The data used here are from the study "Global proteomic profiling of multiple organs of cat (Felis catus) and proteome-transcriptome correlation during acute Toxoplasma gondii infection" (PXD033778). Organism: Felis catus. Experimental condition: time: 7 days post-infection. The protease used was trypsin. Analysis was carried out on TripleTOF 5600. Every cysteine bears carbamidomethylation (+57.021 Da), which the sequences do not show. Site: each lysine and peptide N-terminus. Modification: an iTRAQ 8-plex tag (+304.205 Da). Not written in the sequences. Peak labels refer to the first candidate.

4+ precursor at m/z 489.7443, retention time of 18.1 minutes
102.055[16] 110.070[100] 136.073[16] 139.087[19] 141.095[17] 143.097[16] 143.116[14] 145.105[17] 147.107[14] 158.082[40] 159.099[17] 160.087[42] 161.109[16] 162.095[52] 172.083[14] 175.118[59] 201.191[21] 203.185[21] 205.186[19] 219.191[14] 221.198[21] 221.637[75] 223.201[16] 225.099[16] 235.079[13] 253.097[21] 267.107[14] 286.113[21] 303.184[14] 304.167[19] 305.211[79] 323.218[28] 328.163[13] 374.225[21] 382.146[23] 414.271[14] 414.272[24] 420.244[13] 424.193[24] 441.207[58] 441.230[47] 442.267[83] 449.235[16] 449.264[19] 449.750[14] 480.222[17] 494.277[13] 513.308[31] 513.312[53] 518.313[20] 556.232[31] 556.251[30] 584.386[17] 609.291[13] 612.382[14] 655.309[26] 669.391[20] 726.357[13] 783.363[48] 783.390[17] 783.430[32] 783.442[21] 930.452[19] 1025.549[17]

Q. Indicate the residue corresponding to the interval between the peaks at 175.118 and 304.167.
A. Subtraction gives 129.049, which matches the residue mass of glutamate (E) (129.043).

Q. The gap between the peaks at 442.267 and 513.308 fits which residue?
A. A gap of 71.041 fits alanine (A), residue mass 71.037.

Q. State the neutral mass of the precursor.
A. It comes to 1954.948 Da, via (m/z − 1.00728) × 4.

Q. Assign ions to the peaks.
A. y1 +R = 175.118 | y2 +E = 304.167 | y4 +DH = 556.251 | y5 +V = 655.309 | y5++ = 328.163 | y6 +A = 726.357 | y7 +G = 783.363 | y8 +F = 930.452 | b1 +H = 442.267 | b1++ = 221.637 | b2 +A = 513.308 | b3 +V = 612.382 | b4 +G = 669.391 | b5 +N = 783.442 | y3-NH3 = 424.193 | a1 = 414.272 | a3 = 584.386 | GNN internal = 286.113 | Imm-E = 102.055 | Imm-H = 110.070 | whole tag = 305.211

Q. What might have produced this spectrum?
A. HAVGNNEFGAVDHER
Certainty: confident
Also possible: none close

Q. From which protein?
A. [Pyruvate dehydrogenase [acetyl-transferring]]-phosphatase 1, mitochondrial (PDP1, A0ABI7ZAV3), residues 486 to 500.